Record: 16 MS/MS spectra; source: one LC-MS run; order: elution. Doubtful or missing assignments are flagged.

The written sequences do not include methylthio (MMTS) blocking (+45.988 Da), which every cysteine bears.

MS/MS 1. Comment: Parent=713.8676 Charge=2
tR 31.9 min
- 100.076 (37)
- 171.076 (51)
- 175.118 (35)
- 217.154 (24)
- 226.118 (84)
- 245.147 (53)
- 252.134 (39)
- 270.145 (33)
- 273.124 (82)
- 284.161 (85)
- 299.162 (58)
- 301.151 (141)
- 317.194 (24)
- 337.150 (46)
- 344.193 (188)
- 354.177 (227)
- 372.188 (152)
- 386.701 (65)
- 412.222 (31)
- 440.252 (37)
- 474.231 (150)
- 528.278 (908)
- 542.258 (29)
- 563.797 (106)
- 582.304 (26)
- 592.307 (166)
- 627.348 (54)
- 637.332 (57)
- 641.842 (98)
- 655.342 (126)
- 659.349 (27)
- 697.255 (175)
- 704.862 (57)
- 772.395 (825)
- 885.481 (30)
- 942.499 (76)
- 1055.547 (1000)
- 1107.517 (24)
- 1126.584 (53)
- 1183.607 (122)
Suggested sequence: GSVGAP[Oxidation]GIP[Oxidation]GKP[Oxidation]GER
Conf.: 0.75
Fragment matches: internal-P[Oxidation]G (171.076); y1+ (175.118); b3-H2O+ (226.118); internal-P[Oxidation]GI (284.161); b4+ (301.151); a5+ (344.193); b5-H2O+ (354.177); b5+ (372.188); y7++ (386.701); internal-P[Oxidation]GKP[Oxidation] (412.222); y4+ (474.231); y10++ (528.278); b7+ (542.258); y11++ (563.797); y12++ (592.307); a8+ (627.348); b8-H2O+ (637.332); y13++ (641.842); b8+ (655.342); y6+ (659.349); precursor-H2O++ (704.862); y7+ (772.395); y8+ (885.481); y9+ (942.499); y10+ (1055.547); y11+ (1126.584); y12+ (1183.607)

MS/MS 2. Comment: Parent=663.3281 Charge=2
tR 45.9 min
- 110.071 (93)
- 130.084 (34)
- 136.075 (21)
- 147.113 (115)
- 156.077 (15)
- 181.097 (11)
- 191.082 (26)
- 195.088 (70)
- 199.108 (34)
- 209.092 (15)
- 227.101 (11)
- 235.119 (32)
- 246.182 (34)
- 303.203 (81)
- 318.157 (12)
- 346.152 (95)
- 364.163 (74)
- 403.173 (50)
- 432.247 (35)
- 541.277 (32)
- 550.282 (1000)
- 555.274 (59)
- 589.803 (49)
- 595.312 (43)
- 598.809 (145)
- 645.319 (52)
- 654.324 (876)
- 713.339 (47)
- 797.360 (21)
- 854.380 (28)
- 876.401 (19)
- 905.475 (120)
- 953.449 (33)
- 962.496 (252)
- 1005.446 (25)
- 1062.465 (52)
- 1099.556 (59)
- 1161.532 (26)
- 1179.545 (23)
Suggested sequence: EPHGPNVYEGVK
Conf.: 0.99
Precursor mass error: +0.4 ppm
Matched intensity: 92%
Peptide ends: one end was not made by the enzyme
Order not shown by the fragments: P5-V7
Fragment matches: H immonium (110.071); Y immonium (136.075); y1+ (147.113); internal-HG (195.088); a2+ (199.108); b2-H2O+ (209.092); b2+ (227.101); internal-PH (235.119); y2+ (246.182); y3+ (303.203); b3-H2O+ (346.152); b3+ (364.163); b4-H2O+ (403.173); y4+ (432.247); y10-H2O++ (541.277); y10++ (550.282); y11-H2O++ (589.803); y5+ (595.312); y11++ (598.809); precursor-H2O++ (654.324); b7-H2O+ (713.339); b8-H2O+ (876.401); y8+ (905.475); y9+ (962.496); b9-H2O+ (1005.446); b10-H2O+ (1062.465); y10+ (1099.556); b11-H2O+ (1161.532); b11+ (1179.545)

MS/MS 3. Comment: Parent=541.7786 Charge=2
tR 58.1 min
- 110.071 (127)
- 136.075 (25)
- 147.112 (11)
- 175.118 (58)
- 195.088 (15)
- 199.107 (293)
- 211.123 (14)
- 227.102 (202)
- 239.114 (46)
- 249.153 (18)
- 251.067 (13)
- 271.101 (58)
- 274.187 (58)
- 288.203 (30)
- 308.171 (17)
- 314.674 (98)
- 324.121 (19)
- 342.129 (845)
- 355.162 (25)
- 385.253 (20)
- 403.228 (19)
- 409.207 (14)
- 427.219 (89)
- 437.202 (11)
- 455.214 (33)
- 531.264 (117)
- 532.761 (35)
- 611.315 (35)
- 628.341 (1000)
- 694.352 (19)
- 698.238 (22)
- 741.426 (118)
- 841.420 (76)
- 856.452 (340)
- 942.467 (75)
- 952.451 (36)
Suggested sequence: [Delta:H(2)C(2)]-AEDIPQEVR
Conf.: 0.80
Fragment matches: y1+ (175.118); a2+ (199.107); b2+ (227.102); y2+ (274.187); y5++ (314.674); b3-H2O+ (324.121); b3+ (342.129); internal-PQE (355.162); y3+ (403.228); a4+ (427.219); b4-H2O+ (437.202); b4+ (455.214); y5-NH3+ (611.315); y5+ (628.341); y6+ (741.426); y7+ (856.452)

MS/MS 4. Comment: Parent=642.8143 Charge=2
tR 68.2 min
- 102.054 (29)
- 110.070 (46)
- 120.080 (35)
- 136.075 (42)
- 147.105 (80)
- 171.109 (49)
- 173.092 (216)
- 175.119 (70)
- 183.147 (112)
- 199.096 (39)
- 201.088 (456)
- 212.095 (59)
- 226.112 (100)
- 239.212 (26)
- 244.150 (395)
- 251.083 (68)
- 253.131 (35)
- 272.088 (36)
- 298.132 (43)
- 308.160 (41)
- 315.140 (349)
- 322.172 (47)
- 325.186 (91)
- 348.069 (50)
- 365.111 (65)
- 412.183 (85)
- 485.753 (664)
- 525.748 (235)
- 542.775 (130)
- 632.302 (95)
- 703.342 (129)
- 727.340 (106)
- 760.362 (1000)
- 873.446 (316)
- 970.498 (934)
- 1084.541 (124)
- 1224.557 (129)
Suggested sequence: AENPLGAN[Ammonia-loss]GYAPK
Conf.: 0.70
Fragment matches: E immonium (102.054); Y immonium (136.075); a2+ (173.092); b2+ (201.088); internal-NPL (325.186); b4+ (412.183); y10++ (485.753); y11++ (542.775); y6+ (632.302); y7+ (703.342); y8+ (760.362); y9+ (873.446); y10+ (970.498); y11+ (1084.541)

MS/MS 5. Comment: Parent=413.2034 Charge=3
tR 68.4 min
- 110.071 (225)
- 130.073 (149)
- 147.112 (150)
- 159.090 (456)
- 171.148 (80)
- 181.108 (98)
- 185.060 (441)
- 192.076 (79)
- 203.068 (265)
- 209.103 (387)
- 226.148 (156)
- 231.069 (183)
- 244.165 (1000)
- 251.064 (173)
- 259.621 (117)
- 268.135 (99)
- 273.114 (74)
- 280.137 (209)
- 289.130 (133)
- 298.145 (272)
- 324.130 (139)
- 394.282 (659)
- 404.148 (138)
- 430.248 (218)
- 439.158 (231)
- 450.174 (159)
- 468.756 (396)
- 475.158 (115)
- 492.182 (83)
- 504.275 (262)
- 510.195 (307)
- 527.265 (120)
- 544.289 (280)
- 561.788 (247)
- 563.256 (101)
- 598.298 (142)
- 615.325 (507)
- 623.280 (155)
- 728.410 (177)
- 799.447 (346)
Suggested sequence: DDAHAIANWPK
Conf.: 0.99
Precursor mass error: -0.3 ppm
Matched intensity: 65%
Protein's organism: Heligmosomoides polygyrus
Peptide ends: one end was not made by the enzyme
Order not shown by the fragments: none
Fragment matches: H immonium (110.071); y1+ (147.112); W immonium (159.090); internal-AH-CO (181.108); a2+ (203.068); internal-AH (209.103); y2+ (244.165); internal-DAH (324.130); y3+ (430.248); b4+ (439.158); y8++ (468.756); b5-H2O+ (492.182); y9++ (504.275); b5+ (510.195); y4-NH3+ (527.265); y4+ (544.289); y10++ (561.788); y5-NH3+ (598.298); y5+ (615.325); b6+ (623.280); y6+ (728.410); y7+ (799.447)

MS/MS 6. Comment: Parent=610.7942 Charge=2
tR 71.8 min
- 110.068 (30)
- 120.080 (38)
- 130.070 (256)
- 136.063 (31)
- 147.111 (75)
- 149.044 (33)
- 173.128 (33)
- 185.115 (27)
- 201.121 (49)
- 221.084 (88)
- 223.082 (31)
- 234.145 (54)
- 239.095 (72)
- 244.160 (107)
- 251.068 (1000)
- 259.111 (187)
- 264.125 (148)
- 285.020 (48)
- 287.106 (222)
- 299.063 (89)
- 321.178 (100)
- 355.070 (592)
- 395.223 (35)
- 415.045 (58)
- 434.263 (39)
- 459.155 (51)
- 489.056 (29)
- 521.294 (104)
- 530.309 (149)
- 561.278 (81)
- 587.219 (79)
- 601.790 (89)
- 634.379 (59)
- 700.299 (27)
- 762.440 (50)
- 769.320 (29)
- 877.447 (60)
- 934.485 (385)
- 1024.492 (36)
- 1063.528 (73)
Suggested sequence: [Delta:H(2)C(2)]-MEGDQLSLSSK
Conf.: 0.85
Precursor mass error: -1.3 ppm
Matched intensity: 40%
Protein's organism: Heligmosomoides polygyrus
Order not shown by the fragments: G3-D4
Fragment matches: a1+ (130.070); y1+ (147.111); y2+ (234.145); a2+ (259.111); b2+ (287.106); y3+ (321.178); y4+ (434.263); b4+ (459.155); y5+ (521.294); b5+ (587.219); precursor-H2O++ (601.790); y6+ (634.379); b6+ (700.299); y7+ (762.440); b7-H2O+ (769.320); y9+ (934.485); y10+ (1063.528)

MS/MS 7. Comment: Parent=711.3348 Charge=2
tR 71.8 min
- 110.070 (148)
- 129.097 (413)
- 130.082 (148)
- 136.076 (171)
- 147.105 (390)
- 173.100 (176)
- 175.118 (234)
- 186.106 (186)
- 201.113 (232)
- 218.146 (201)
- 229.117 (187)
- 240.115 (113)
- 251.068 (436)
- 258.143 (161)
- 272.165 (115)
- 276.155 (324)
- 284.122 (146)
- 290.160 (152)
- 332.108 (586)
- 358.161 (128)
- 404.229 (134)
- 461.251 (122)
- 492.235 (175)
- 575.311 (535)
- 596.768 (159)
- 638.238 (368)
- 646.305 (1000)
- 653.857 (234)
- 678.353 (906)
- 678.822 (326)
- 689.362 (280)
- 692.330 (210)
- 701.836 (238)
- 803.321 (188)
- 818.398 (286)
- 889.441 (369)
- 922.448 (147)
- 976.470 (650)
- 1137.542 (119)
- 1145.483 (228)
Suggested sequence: TDDLSAELDSAQR at M+1
Conf.: 0.99
Matched intensity: 26%
Order not shown by the fragments: T1-D3, L8-D9, S10-Q12
Fragment matches: y1+ (175.118); b3+ (332.108); internal-ELD (358.161); y4+ (461.251); y6+ (689.362); precursor-H2O++ (701.836); y7+ (818.398); y8+ (889.441); y9+ (976.470)

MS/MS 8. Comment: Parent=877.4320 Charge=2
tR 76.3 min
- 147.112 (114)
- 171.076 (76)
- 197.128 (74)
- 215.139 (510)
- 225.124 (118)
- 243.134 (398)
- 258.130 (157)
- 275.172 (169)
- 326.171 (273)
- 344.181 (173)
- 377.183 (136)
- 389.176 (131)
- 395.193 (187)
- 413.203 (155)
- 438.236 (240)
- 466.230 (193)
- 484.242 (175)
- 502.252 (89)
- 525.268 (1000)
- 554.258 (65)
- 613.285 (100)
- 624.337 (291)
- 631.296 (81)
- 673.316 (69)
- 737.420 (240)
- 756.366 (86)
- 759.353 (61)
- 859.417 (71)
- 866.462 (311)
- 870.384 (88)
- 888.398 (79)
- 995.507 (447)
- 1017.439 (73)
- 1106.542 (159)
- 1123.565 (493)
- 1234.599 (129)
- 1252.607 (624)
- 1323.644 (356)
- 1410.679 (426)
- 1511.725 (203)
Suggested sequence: ELTSAEQQ[Deamidated]ELVSYQK
Conf.: 0.99
Precursor mass error: +4.4 ppm
Matched intensity: 87%
Protein's organism: Heligmosomoides polygyrus
Order not shown by the fragments: E1-L2
Fragment matches: y1+ (147.112); a2+ (215.139); b2-H2O+ (225.124); b2+ (243.134); y2+ (275.172); b3-H2O+ (326.171); b3+ (344.181); b4-H2O+ (413.203); y3+ (438.236); b5-H2O+ (484.242); b5+ (502.252); y4+ (525.268); b6-H2O+ (613.285); y5+ (624.337); b6+ (631.296); y6+ (737.420); y13++ (756.366); b7+ (759.353); y7+ (866.462); b8-H2O+ (870.384); b8+ (888.398); y8+ (995.507); b9+ (1017.439); y9-NH3+ (1106.542); y9+ (1123.565); y10-H2O+ (1234.599); y10+ (1252.607); y11+ (1323.644); y12+ (1410.679); y13+ (1511.725)

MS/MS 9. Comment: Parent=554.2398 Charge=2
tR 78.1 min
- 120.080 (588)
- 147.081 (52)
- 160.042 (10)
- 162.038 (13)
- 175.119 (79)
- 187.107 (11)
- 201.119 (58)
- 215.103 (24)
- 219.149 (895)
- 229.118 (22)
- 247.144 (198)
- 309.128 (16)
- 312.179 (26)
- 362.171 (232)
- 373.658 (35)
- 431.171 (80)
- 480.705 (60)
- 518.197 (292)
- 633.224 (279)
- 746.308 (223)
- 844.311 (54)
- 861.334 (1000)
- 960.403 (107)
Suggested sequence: FVDLDGCHR
Conf.: 0.99
Precursor mass error: +1.2 ppm
Matched intensity: 97%
Protein's organism: Heligmosomoides polygyrus
Peptide ends: one end was not made by the enzyme
Order not shown by the fragments: G6-C7
Fragment matches: F immonium (120.080); y1+ (175.119); internal-VD-CO (187.107); internal-VD (215.103); a2+ (219.149); internal-DL (229.118); b2+ (247.144); y2+ (312.179); b3+ (362.171); y6++ (373.658); y7++ (431.171); y8++ (480.705); y4+ (518.197); y5+ (633.224); y6+ (746.308); y7-NH3+ (844.311); y7+ (861.334); y8+ (960.403)

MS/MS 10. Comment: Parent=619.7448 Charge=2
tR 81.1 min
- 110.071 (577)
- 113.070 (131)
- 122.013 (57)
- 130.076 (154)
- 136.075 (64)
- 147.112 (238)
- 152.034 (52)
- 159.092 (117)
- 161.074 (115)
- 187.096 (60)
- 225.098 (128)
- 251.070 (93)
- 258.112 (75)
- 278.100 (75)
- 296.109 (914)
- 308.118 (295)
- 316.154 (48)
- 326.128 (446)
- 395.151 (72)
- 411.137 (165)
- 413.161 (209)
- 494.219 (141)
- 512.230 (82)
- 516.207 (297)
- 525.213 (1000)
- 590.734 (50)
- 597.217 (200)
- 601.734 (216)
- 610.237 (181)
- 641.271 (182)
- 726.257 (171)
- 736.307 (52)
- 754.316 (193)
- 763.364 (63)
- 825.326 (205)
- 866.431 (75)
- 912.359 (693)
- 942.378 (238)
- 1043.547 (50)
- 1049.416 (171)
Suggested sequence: GMHSVEWDCK at M+1
Conf.: 0.99
Matched intensity: 83%
Protein's organism: Heligmosomoides polygyrus
Order not shown by the fragments: none
Fragment matches: H immonium (110.071); y1+ (147.112); W immonium (159.092); a2+ (161.074); internal-HS (225.098); y2-H2O+ (278.100); y2+ (296.109); b3-H2O+ (308.118); b3+ (326.128); b4-H2O+ (395.151); y3+ (411.137); b4+ (413.161); b5-H2O+ (494.219); b5+ (512.230); y8-H2O++ (516.207); y8++ (525.213); y9++ (590.734); y4+ (597.217); precursor-H2O++ (610.237); b6+ (641.271); y5+ (726.257); y6+ (825.326); y7+ (912.359); b8+ (942.378); y8+ (1049.416)

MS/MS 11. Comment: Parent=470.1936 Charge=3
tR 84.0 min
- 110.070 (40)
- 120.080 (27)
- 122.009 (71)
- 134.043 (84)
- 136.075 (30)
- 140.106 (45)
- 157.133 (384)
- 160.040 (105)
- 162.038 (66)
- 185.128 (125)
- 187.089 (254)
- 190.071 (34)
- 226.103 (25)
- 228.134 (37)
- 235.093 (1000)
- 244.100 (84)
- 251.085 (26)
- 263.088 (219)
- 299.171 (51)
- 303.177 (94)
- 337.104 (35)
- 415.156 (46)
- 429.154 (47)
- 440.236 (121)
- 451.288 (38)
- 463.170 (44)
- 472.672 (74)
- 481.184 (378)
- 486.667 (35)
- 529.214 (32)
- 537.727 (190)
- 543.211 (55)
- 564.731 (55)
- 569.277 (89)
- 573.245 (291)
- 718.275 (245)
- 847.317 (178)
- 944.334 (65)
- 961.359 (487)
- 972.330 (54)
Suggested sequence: CLAINECEHQR at M+1
Conf.: 0.99
Matched intensity: 80%
Protein's organism: Heligmosomoides polygyrus
Order not shown by the fragments: C1-L2, Q10-R11
Fragment matches: H immonium (110.070); a1+ (122.009); internal-LA-CO (157.133); internal-LA (185.128); internal-IN (228.134); a2+ (235.093); b2+ (263.088); internal-AIN (299.171); y2+ (303.177); y6-H2O++ (415.156); y3+ (440.236); y7-NH3++ (472.672); y7++ (481.184); y8-NH3++ (529.214); y8++ (537.727); y9-NH3++ (564.731); y4+ (569.277); y9++ (573.245); y5+ (718.275); y6+ (847.317); y7-NH3+ (944.334); y7+ (961.359)

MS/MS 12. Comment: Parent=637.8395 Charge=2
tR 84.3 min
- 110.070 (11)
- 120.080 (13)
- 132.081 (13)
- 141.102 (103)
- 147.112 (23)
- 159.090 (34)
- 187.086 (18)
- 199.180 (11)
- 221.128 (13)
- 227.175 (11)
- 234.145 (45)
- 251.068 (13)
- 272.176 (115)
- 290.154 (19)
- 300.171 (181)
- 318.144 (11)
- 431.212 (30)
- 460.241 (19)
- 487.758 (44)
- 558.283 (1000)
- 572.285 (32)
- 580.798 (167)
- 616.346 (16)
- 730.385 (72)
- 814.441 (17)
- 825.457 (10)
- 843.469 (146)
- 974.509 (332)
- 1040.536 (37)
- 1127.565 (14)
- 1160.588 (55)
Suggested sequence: IWMLNRPESK at M+1
Conf.: 0.99
Matched intensity: 53%
Protein's organism: Heligmosomoides polygyrus
Order not shown by the fragments: P7-E8
Fragment matches: y1+ (147.112); W immonium (159.090); y2+ (234.145); a2+ (272.176); b2+ (300.171); b3+ (431.212); y4+ (460.241); y8++ (487.758); y9-NH3++ (572.285); y9++ (580.798); y5+ (616.346); y6+ (730.385); b6+ (814.441); y7-H2O+ (825.457); y7+ (843.469); y8+ (974.509); b8+ (1040.536); b9+ (1127.565); y9+ (1160.588)

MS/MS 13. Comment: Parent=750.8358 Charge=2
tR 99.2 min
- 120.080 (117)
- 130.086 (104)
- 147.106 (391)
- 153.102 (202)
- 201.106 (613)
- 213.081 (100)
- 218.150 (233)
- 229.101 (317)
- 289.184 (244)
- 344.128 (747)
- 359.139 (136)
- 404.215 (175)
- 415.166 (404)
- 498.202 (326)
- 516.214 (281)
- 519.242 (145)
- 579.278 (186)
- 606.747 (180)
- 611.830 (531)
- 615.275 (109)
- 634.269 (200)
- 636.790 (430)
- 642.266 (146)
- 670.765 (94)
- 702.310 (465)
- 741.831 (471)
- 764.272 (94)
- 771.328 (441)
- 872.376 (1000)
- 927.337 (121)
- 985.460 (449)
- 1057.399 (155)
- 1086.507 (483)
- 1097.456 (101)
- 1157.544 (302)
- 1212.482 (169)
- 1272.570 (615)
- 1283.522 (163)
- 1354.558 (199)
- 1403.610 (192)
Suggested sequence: PMDATITHDDDAAK
Conf.: 0.99
Precursor mass error: +0.5 ppm
Matched intensity: 83%
Protein's organism: Heligmosomoides polygyrus
Peptide ends: one end was not made by the enzyme
Order not shown by the fragments: none
Fragment matches: y1-NH3+ (130.086); a2+ (201.106); y2+ (218.150); b2+ (229.101); y3+ (289.184); b3+ (344.128); y4+ (404.215); b4+ (415.166); b5-H2O+ (498.202); b5+ (516.214); y5+ (519.242); y11++ (579.278); b11++ (606.747); y6+ (634.269); y12++ (636.790); b12++ (642.266); y13++ (702.310); precursor-H2O++ (741.831); y7+ (771.328); y8+ (872.376); y9+ (985.460); y10+ (1086.507); b10+ (1097.456); y11+ (1157.544); b11+ (1212.482); y12+ (1272.570); b12+ (1283.522); b13+ (1354.558); y13+ (1403.610)

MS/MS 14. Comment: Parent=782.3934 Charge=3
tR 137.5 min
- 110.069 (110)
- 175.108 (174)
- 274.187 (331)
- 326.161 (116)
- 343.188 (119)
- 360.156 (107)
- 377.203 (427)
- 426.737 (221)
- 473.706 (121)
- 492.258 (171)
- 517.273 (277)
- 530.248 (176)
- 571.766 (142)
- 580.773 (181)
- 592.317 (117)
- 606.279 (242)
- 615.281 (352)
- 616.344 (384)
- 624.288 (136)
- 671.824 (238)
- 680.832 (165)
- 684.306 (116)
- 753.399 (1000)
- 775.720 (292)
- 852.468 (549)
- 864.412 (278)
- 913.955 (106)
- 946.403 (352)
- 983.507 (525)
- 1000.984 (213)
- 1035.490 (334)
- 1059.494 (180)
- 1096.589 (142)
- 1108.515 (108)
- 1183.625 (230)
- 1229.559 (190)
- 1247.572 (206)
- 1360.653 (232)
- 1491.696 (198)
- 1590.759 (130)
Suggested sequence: WRPEDFDLTSLMVHVNEVR at M+2
Conf.: 0.99
Matched intensity: 92%
Protein's organism: Heligmosomoides polygyrus
Order not shown by the fragments: W1-R2, P3-D5, F6-D7, N16-E17, V18-R19
Fragment matches: y2+ (274.187); b2-NH3+ (326.161); b2+ (343.188); y6++ (377.203); y7++ (426.737); b7++ (473.706); y8++ (492.258); y4+ (517.273); b8++ (530.248); b9-H2O++ (571.766); b9++ (580.773); y10++ (592.317); b10-H2O++ (615.281); y5+ (616.344); b10++ (624.288); b11-H2O++ (671.824); b11++ (680.832); b5+ (684.306); y6+ (753.399); precursor-H2O+++ (775.720); y7+ (852.468); b14++ (864.412); b15++ (913.955); b7+ (946.403); y8+ (983.507); y17++ (1000.984); b17++ (1035.490); b8+ (1059.494); y9+ (1096.589); y10+ (1183.625); b10-H2O+ (1229.559); b10+ (1247.572); b11+ (1360.653); b12+ (1491.696); b13+ (1590.759)

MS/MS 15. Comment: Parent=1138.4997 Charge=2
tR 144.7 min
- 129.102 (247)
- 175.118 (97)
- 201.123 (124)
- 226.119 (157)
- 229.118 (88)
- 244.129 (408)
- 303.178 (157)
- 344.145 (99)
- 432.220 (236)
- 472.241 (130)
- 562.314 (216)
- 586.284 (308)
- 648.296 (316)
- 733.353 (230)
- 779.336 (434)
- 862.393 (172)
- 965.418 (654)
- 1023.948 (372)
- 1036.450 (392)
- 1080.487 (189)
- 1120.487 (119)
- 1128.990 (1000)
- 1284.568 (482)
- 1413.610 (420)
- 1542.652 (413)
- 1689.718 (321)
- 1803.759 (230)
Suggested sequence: DIDKNFEEFTAWMTDEQR at M+1
Conf.: 0.99
Matched intensity: 92%
Protein's organism: Heligmosomoides polygyrus
Order not shown by the fragments: F9-T10, T14-D15
Fragment matches: y1+ (175.118); a2+ (201.123); b2+ (229.118); internal-DK (244.129); y2+ (303.178); b3+ (344.145); y3+ (432.220); b4+ (472.241); b5+ (586.284); y5+ (648.296); b6+ (733.353); y6+ (779.336); b7+ (862.393); y7+ (965.418); y16++ (1023.948); y8+ (1036.450); y17++ (1080.487); b9-H2O+ (1120.487); precursor-H2O++ (1128.990); y10+ (1284.568); y11+ (1413.610); y12+ (1542.652); y13+ (1689.718); y14+ (1803.759)

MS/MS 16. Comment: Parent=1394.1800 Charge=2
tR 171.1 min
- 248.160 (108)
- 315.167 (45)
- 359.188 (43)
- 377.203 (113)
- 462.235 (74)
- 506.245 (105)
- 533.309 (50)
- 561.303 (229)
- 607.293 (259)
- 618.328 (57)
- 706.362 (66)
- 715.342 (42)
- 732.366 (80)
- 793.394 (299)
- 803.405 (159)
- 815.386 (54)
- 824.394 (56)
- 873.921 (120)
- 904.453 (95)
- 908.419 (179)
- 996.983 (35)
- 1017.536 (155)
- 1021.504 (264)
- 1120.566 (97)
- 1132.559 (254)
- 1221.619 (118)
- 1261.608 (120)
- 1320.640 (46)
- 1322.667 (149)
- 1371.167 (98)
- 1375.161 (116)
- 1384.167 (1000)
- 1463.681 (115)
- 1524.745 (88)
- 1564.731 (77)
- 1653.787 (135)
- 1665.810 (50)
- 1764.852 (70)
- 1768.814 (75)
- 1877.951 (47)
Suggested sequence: KGEFVGNATLDEMATTVLDSVTEETK at M+2
Conf.: 0.99
Matched intensity: 92%
Protein's organism: Heligmosomoides polygyrus
Order not shown by the fragments: K1-E3, M13-A14, T25-K26
Fragment matches: y2+ (248.160); b3+ (315.167); y3-H2O+ (359.188); y3+ (377.203); b4+ (462.235); y4+ (506.245); a5+ (533.309); b5+ (561.303); y5+ (607.293); b6+ (618.328); y6+ (706.362); b7-NH3+ (715.342); b7+ (732.366); y7+ (793.394); b8+ (803.405); b16-H2O++ (824.394); b17-H2O++ (873.921); b9+ (904.453); y8+ (908.419); b19++ (996.983); b10+ (1017.536); y9+ (1021.504); y10+ (1120.566); b11+ (1132.559); y11+ (1221.619); b12+ (1261.608); y12+ (1322.667); precursor-H2O++ (1384.167); b14+ (1463.681); y14+ (1524.745); b15+ (1564.731); y15+ (1653.787); b17+ (1764.852); y16+ (1768.814)

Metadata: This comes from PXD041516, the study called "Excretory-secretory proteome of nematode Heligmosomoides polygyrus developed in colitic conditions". Sample from Heligmosomoides polygyrus bakeri. Sample conditions: material: excretory-secretory products; time: L4 stage (6 days post infection). The protease here was trypsin. Analysis was carried out on LTQ Orbitrap Elite.